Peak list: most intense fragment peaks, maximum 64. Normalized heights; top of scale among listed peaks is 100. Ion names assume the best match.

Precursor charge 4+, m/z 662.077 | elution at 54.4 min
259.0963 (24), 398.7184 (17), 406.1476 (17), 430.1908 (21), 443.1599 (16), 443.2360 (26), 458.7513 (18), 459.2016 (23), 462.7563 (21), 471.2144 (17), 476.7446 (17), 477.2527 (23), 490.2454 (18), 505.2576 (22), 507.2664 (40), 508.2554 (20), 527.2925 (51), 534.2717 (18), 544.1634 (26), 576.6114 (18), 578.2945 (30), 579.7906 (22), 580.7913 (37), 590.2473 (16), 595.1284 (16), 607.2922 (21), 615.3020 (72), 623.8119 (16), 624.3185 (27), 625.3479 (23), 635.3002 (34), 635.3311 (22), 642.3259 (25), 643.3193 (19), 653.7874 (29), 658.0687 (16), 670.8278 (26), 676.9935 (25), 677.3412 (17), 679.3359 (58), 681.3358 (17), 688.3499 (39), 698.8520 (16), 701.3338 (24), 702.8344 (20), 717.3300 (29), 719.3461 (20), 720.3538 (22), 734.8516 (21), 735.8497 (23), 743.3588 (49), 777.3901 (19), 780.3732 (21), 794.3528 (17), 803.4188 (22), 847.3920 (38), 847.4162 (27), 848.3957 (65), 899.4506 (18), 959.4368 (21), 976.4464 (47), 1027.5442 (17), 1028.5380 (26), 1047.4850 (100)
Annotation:
  507.2664 y4
  635.3311 y5
  847.4162 y7
  976.4464 y8
  1047.4850 y9
  580.7913 y10^2
  527.2925 b4
  642.3259 b5
  899.4506 b7
  579.7906 b9^2
  615.3020 b10^2
  679.3359 b11^2
  743.3588 b12^2
  643.3193 b16^3
  490.2454 y4-17
  701.3338 y6-17
  959.4368 y8-17
  735.8497 y13-17^2
  624.3185 b5-18
  505.2576 b8-18^2
  670.8278 b11-17^2
  734.8516 b12-17^2
  459.2016 internal QMAQ
Call: RLQEDKEQMAQQLAEET(-18.01)QGFQR
Confidence: toss-up, 45%
Could also be: RLQEDKEQMAQQLAEE(-18.01)TQGFQR - long shot, 30%; RLQEDKEQMAQQLAE(-18.01)ETQGFQR - long shot, 10%
The peaks do not settle the modification site.
Source protein: Plectin (PLEC, Q15149)
Protein's organism: Homo sapiens

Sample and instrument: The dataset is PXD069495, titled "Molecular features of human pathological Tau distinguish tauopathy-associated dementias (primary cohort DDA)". The sample material stems from Homo sapiens. Experimental condition: material: cerebral cortex; clinical group: Alzheimer disease; extract: sarkosyl-insoluble fraction. Digest: trypsin. Mass spectrometer used: timsTOF Pro.